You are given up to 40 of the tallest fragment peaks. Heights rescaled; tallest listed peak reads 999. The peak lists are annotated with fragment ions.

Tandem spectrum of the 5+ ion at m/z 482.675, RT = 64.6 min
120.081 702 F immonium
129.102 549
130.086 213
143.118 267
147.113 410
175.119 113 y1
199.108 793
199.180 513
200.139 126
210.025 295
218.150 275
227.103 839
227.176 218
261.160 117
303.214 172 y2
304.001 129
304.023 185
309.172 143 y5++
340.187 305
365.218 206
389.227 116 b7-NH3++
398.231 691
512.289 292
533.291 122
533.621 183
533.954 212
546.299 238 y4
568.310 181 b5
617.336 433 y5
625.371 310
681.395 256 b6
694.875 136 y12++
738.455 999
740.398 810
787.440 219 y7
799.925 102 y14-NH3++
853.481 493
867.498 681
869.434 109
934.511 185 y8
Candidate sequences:
1. LKNPDLIQVGHFLFGLANEKR (fairly confident)
Mods: none; Formula: C111H177N31O29; Intensity explained: 22%; Bonds covered: 9 of 20; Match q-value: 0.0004; Protein: NACHT, LRR and PYD domains-containing protein 7 (NLRP7, Q8WX94); Residues: 510-530; Order not fixed by the main ion series: L1-D5, I7-V9, G10-L13, G15-L16, N18-E19

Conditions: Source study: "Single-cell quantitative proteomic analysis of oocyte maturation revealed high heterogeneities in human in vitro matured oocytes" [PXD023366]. The specimen is from Homo sapiens. Sample details: material: oocyte (single cell); time: metaphase II; treatment: in vivo maturation. The peptides come from proteins digested with trypsin. Fragmentation by HCD; spectra measured on Q Exactive HF.